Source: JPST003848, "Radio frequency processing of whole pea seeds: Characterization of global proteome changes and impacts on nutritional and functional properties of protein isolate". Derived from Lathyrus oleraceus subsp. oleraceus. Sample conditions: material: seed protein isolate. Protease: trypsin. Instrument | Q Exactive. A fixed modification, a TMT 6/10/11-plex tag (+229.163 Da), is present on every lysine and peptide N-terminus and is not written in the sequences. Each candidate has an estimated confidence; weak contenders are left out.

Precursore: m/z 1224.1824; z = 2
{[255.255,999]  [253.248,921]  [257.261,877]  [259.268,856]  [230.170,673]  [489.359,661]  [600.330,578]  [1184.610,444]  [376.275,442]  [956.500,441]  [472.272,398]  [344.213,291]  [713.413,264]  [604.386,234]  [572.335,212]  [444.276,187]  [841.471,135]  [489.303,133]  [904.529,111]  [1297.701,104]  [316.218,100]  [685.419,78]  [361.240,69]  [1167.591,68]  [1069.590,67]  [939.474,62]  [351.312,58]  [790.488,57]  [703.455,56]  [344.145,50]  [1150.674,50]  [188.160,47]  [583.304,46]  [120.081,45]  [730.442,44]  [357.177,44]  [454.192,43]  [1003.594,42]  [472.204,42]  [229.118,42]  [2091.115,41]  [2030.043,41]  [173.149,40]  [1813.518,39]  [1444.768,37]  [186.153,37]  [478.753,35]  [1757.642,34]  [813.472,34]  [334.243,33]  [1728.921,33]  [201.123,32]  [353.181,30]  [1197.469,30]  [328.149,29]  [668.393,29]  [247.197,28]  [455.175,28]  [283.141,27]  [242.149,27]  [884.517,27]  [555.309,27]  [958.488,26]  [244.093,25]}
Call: NQQLQDLDLFVNSVDLK
Reliability: 50%
Alternative assignments: NQQLQDLDIFVNSVDIK [50%]
Fragment annotation (first sequence): imm. F 120.081, DL-CO internal 201.123, DL internal 229.118, whole tag 230.170, QL internal 242.149, QD internal 244.093, a1 316.218, DLD internal 344.145, b1 344.213, LQD internal 357.177, y1 376.275, a2 444.276, QDLD internal 472.204, b2 472.272, y2 489.359, a3 572.335, b3-NH3 583.304, b3 600.330, y3 604.386, a4 685.419, y4 703.455, b4 713.413, y5 790.488, a5 813.472, b5 841.471, y6 904.529, b6-NH3 939.474, b6 956.500, y7 1003.594, b7 1069.590, y8 1150.674, b8-NH3 1167.591, b8 1184.610, b9 1297.701, b10 1444.768